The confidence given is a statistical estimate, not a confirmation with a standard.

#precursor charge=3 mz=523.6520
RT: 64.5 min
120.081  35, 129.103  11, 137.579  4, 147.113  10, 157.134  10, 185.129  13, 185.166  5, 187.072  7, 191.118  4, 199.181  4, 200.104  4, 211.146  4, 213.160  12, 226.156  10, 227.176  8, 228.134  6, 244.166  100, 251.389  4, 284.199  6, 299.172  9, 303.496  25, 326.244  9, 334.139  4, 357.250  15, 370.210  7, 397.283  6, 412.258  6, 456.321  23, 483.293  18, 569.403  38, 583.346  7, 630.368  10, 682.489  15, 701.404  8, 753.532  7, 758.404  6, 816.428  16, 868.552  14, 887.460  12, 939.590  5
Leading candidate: LAVQAFADALLVIPK
Confidence in the match: 99%
Chemical formula: C75H125N17O19 | Mass error: +0.3 ppm | Share of listed intensity explained: 90% | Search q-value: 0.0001 | Source protein: Chaperonin containing TCP1 subunit 6 (CCT6, Q9VXQ5) | Position in protein: 437-451 | Observed mass: 1567.934 Da | Residues whose order the peaks leave open: L1-A2
Fragment annotation: 120.08 = imm F; 129.10 = y1-H2O; 147.11 = y1; 157.13 = a2; 185.13 = b2; 185.17 = int LV-CO; 187.07 = int AD; 199.18 = int LL-CO; 200.10 = int QA; 211.15 = int IP; 213.16 = int LV; 226.16 = y2-H2O; 227.18 = int LL; 228.13 = int VQ; 244.17 = y2; 284.20 = b3; 299.17 = int AVQ; 326.24 = int LLV; 334.14 = int FAD; 357.25 = y3; 370.21 = int AVQA; 397.28 = int ALLV; 412.26 = b4; 456.32 = y4; 483.29 = b5; 569.40 = y5; 630.37 = b6; 682.49 = y6; 701.40 = b7; 753.53 = y7; 816.43 = b8; 868.55 = y8; 887.46 = b9; 939.59 = y9

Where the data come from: Sample organism: Drosophila melanogaster. Conditions of this sample: material: cultured cells; medium: Schneider's Drosophila medium; time: 48 h. The protease used was trypsin. Measured on Q Exactive HF (HCD).